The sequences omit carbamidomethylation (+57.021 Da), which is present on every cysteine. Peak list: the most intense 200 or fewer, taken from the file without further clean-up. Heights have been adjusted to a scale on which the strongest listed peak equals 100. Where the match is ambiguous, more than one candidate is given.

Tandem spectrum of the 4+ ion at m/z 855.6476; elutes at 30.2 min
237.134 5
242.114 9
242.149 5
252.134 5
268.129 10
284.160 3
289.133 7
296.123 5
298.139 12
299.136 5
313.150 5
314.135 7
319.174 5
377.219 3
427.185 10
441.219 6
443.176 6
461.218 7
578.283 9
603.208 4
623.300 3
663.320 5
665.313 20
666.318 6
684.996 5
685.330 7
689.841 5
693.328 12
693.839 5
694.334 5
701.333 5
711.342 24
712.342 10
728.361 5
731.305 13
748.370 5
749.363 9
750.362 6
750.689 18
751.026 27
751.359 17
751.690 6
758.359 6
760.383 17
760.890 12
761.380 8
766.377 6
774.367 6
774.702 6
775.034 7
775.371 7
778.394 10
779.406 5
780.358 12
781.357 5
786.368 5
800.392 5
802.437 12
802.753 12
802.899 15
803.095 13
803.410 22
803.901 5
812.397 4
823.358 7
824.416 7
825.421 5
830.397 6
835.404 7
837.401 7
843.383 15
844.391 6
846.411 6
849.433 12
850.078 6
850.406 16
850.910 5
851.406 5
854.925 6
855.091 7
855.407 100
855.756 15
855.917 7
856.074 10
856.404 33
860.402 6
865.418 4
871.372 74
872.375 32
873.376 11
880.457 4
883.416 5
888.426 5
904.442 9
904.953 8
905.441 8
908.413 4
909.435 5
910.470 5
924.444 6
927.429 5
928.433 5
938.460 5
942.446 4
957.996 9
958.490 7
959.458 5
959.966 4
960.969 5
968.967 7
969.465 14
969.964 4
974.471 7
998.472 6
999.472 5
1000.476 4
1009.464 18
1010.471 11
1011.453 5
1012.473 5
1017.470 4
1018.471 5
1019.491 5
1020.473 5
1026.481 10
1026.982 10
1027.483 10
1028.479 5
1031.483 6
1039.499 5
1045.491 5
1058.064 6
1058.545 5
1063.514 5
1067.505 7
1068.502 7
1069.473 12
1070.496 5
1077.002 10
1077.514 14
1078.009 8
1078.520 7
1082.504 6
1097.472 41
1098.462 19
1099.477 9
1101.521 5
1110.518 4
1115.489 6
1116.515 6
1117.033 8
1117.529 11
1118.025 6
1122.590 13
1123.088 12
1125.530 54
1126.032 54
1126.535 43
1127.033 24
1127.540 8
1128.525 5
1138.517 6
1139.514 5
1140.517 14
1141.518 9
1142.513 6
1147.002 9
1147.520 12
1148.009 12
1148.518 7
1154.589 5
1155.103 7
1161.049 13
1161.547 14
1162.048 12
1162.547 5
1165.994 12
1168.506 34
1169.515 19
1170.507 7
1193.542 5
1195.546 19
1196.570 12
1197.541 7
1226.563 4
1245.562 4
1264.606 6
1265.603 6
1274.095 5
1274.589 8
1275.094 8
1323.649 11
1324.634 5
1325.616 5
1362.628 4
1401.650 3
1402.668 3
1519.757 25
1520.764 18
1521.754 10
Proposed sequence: [+42.0106]-NLREGTCPEAPTDECKPVKWCALSHHER (confidence 99%)
PTMs: acetylation on the N-terminus | Formula: C143H223N45O47S3 | Explained intensity: 33% | Backbone bonds with an ion: 15 of 27 | Protein match: Serotransferrin (TF, P02787) | Species: Homo sapiens | Measured neutral mass: 3418.561 Da
Annotation:
* 242.149 = a2
* 252.134 = b2-H2O
* 296.123 = PTD-H2O internal
* 298.139 = PEA internal
* 314.135 = PTD internal
* 441.219 = y3
* 443.176 = PTDE internal
* 578.283 = y4
* 603.208 = PTDEC internal
* 665.313 = y5
* 666.318 = y5 isotope
* 731.305 = PTDECK internal
* 750.689 = y18 3+
* 751.026 = y18 3+ isotope
* 751.359 = y18 3+ 2nd isotope
* 751.690 = y18 3+ 3rd isotope
* 760.383 = y12 2+
* 760.890 = y12 2+ isotope
* 774.367 = y19 3+
* 774.702 = y19 3+ isotope
* 775.034 = y19 3+ 2nd isotope
* 775.371 = y19 3+ 3rd isotope
* 778.394 = y6
* 849.433 = y7
* 904.442 = y14 2+
* 968.967 = y15 2+
* 969.465 = y15 2+ isotope
* 969.964 = y15 2+ 2nd isotope
* 1009.464 = y8
* 1010.471 = y8 isotope
* 1017.470 = y16-H2O 2+
* 1026.481 = y16 2+
* 1026.982 = y16 2+ isotope
* 1027.483 = y16 2+ 2nd isotope
* 1077.002 = y17 2+
* 1116.515 = y18-H2O 2+
* 1125.530 = y18 2+
* 1126.032 = y18 2+ isotope
* 1126.535 = y18 2+ 2nd isotope
* 1127.033 = y18 2+ 3rd isotope
* 1161.049 = y19 2+
* 1161.547 = y19 2+ isotope
* 1162.048 = y19 2+ 2nd isotope
* 1162.547 = y19 2+ 3rd isotope
* 1195.546 = y9
* 1197.541 = b20-NH3 2+
* 1274.095 = y21 2+
* 1274.589 = y21 2+ isotope
* 1275.094 = y21 2+ 2nd isotope
* 1519.757 = y12
* 1520.764 = y12 isotope

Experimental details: The sample comes from Homo sapiens. The sample: strain: primary adipose-derived stem cells; medium: StemPro E8 serum- and albumin-free medium; time: 24 h preconditioning; method: nanoUPLC C18 reversed phase, Q Exactive Plus, positive mode, label-free. Digestion protease: trypsin. Peptide fragmentation: HCD.